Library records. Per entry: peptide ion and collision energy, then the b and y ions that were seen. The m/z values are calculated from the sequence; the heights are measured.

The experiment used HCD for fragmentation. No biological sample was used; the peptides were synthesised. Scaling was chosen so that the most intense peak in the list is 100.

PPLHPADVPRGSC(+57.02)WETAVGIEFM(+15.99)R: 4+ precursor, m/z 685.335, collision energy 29
175.1190 11 y1+
322.1544 2 y2+
356.1783 4 y5++
364.6899 4 b7++
384.6891 2 y6++
414.2242 3 b8++
434.2233 9 y7++
445.2558 20 b4+
462.2312 3 b13+++
469.2228 19 y3+
524.2576 9 b14+++
567.2719 11 b15+++
584.7870 2 y10++
598.2654 40 y4+
600.9544 11 b16+++
612.8278 3 b12++
692.8431 34 b13++
711.3494 19 y5+
728.3726 41 b7+
757.3723 11 b21+++
768.3709 100 y6+
785.8828 49 b14++
850.4041 43 b15++
855.4069 5 b23+++
867.4393 26 y7+
900.9279 25 b16++
936.4465 72 b17++
938.4764 10 y8+
985.9807 12 b18++
1005.9799 4 y17++
1014.4915 26 b19++
1039.5240 9 y9+
1168.5667 2 y10+

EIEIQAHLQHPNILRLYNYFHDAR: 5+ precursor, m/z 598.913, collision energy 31
175.1190 16 y1+
243.1339 16 b2+
246.1561 100 y2+
249.6246 11 y4++
361.1830 15 y3+
372.1765 4 b3+
404.6905 3 y6++
498.2419 27 y4+
597.9811 60 y14+++
613.3192 3 b5+
643.6675 11 y15+++
645.3104 11 y5+
677.8362 4 y10++
684.3563 16 b6+
686.3536 5 y16+++
690.3812 4 b17+++
705.8599 3 b12++
724.0483 13 y17+++
728.3955 8 b18+++
734.3782 14 y11++
762.4019 17 b13++
769.7346 25 y18+++
790.9202 11 y12++
793.4137 30 y19+++
818.9439 16 b14++
821.4152 4 b7+
836.0999 7 y20+++
847.9417 17 y13++
896.4681 47 y14++
939.4804 5 b23+++
964.9976 8 y15++
1029.0269 8 y16++
1085.5688 7 y17++

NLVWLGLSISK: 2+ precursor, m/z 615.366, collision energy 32
147.1128 13 y1+
228.1343 71 b2+
234.1448 22 y2+
327.2027 60 b3+
347.2289 8 y3+
434.2609 18 y4+
513.2820 7 b4+
547.3450 11 y5+
604.3665 59 y6+
626.3661 3 b5+
717.4505 46 y7+
903.5298 100 y8+
1002.5983 61 y9+

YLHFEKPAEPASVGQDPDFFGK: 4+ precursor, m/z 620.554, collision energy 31
147.1128 7 y1+
204.1343 15 y2+
277.1547 3 b2+
351.2027 19 y3+
355.6790 57 y6++
404.8731 2 b10+++
413.1925 8 y7++
414.2136 21 b3+
457.5628 4 b12+++
458.2398 1 b7++
477.2218 2 y8++
493.7584 1 b8++
498.2711 18 y4+
555.2667 1 y10++
558.2797 8 b9++
561.2820 6 b4+
590.6213 2 b16+++
597.2967 4 y17+++
606.8060 5 b10++
613.2980 19 y5+
642.3246 16 b11++
661.3145 2 b18+++
685.8406 52 b12++
690.3246 9 b5+
710.3373 100 b19+++
710.3508 100 y6+
735.3748 17 b13++
747.3490 3 y14++
763.8856 12 b14++
818.4196 3 b6+
825.3777 28 y7+
827.9149 4 b15++
885.4283 5 b16++
953.4363 2 y8+
986.5094 2 b8+
1010.4578 7 y9+
1115.5520 8 b9+
1283.6418 2 b11+

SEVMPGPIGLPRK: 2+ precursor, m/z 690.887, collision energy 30
147.1128 3 y1+
217.0819 33 b2+
316.1503 69 b3+
390.7581 10 y7++
400.2667 6 y3+
419.2689 7 y8++
447.1908 6 b4+
467.7953 52 y9++
513.3508 2 y4+
533.3155 17 y10++
570.3722 9 y5+
582.8497 3 y11++
683.4563 2 y6+
780.5090 7 y7+
837.5305 10 y8+
934.5833 100 y9+
1065.6238 10 y10+
1164.6921 3 y11+